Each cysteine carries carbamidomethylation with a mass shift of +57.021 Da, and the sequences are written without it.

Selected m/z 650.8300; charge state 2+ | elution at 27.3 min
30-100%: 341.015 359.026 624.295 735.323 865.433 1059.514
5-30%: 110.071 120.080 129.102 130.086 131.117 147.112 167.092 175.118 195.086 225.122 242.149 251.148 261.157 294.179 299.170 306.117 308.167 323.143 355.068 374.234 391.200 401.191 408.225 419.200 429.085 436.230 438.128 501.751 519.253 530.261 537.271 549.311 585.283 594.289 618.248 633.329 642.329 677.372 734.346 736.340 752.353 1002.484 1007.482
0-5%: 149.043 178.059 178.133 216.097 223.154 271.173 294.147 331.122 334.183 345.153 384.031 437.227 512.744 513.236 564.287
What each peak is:
imm(H) 110.071
imm(F) 120.080
y(1)-H2O 129.102
y(1)-NH3 130.086
y(1) 147.112
internal GH-CO 167.092
internal GH 195.086
internal QS 216.097
internal HL-CO 223.154
b(2)-NH3 225.122
b(2) 242.149
internal HL 251.148
a(3) 271.173
y(2) 294.179
b(3) 299.170
internal GHL 308.167
internal QGH 323.143
internal SEN 331.122
y(3) 408.225
b(4)-NH3 419.200
b(4) 436.230
y(8)^2+ 501.751
y(4)-H2O 519.253
y(9)^2+ 530.261
b(5) 549.311
y(10)-H2O^2+ 585.283
y(10)^2+ 594.289
y(5) 624.295
b(6) 677.372
y(6)-H2O 734.346
y(6)-NH3 735.323
y(6) 752.353
y(7) 865.433
y(8) 1002.484
b(9) 1007.482
y(9) 1059.514
Suggested sequence: IQGHLQSENFK, 0.99
Formula: C57H89N17O18
Calculated monoisotopic mass: 1299.6571 Da
Share of listed intensity explained: 65%
Bond coverage: 9 of 10

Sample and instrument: The biological source of the sample is Homo sapiens. Note that fragmentation was by HCD.